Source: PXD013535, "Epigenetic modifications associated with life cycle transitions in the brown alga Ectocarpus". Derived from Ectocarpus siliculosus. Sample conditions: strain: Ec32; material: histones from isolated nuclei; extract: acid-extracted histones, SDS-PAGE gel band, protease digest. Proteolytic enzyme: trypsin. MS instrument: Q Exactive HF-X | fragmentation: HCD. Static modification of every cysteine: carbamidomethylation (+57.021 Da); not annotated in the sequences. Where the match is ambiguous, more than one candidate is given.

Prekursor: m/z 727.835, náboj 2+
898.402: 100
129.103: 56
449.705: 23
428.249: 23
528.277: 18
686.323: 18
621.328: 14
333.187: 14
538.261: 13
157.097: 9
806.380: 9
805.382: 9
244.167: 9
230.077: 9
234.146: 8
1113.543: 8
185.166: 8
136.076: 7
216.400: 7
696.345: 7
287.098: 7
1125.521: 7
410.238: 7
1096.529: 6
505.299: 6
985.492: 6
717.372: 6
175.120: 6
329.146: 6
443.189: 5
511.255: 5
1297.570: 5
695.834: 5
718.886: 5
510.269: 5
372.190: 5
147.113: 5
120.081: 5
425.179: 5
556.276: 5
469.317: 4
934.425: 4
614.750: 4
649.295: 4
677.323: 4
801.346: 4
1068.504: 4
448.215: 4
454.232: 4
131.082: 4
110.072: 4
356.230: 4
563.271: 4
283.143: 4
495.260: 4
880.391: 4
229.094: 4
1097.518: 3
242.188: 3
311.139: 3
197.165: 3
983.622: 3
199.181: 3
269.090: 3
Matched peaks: 175.120 = y(1); 199.181 = a(2); 614.750 = y(10) 2+; 649.295 = b(5); 677.323 = y(6); 695.834 = prec-CH4SO 2+; 806.380 = y(7); 934.425 = y(8)
Top candidate: LLM[+15.9949]M[+15.9949]QESDVNSR, moderate, 80%; else GVGDLSQADYDWK as its M+1 isotope, very weak, 5%
Neutral mass: 1453.655 Da